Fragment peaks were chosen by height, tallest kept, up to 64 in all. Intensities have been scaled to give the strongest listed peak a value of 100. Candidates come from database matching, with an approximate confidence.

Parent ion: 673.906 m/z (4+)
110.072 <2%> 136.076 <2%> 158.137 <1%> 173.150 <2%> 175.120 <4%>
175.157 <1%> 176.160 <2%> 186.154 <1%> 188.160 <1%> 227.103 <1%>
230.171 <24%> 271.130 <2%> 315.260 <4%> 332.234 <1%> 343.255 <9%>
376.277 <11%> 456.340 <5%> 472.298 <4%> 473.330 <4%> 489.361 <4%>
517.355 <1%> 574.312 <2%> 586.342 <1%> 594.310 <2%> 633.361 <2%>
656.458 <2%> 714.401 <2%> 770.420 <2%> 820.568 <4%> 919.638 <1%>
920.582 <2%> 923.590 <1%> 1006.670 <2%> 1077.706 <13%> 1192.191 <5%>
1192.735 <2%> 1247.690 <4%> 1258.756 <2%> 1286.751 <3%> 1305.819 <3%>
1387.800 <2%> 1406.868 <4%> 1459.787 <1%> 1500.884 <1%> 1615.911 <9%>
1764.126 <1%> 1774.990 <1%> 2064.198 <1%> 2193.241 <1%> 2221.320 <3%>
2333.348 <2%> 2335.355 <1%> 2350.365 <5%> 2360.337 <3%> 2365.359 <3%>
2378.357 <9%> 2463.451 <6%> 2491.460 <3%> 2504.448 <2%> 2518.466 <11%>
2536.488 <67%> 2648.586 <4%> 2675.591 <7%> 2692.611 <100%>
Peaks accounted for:
* 376.277 = y1
* 820.568 = y3
* 919.638 = y4
* 1006.670 = y5
* 1077.706 = y6
* 1192.735 = y7
* 1305.819 = y8
* 1406.868 = y9
* 1764.126 = y10
* 2221.320 = y14
* 2350.365 = y15
* 343.255 = b1
* 472.298 = b2
* 586.342 = b3
* 714.401 = b4
* 1286.751 = b7
* 1387.800 = b8
* 1500.884 = b9
* 1615.911 = b10
* 2333.348 = y15-NH3
* 315.260 = a1
* 1258.756 = a7
* 2692.611 = prec
* 230.171 = cleaved tag
Peptide: [TMT6plex]-IENQTNK[TMT6plex]TIDASVSK[TMT6plex]K[TMT6plex]
Assignment confidence: firm, 99%
Modifications: a TMT 6/10/11-plex tag on the N-terminus, a TMT 6/10/11-plex tag on K7, a TMT 6/10/11-plex tag on K15 and a TMT 6/10/11-plex tag on K16
Calculated monoisotopic mass: 2691.5942 Da
Intensity explained: 54%
Backbone bonds with an ion: 13 of 15
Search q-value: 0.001
From protein: Activating transcription factor 7-interacting protein 1 (ATF7IP, Q6VMQ6)

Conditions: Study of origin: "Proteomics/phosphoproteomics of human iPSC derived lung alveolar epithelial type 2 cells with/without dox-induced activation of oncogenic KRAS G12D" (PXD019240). organism=Homo sapiens. Conditions of this sample: strain: iPSC line with NKX2-1 GFP and SFTPC tdTomato reporters; material: iPSC-derived alveolar epithelial type 2 cells; genotype: doxycycline-inducible KRAS G12D in AAVS1; extract: whole proteome; tmt mix: doxycycline vs vehicle. Digest: trypsin. Spectrometer: Q Exactive HF-X. These are deconvoluted peaks, so an ion of higher charge, the precursor included, can appear at its 1+ m/z.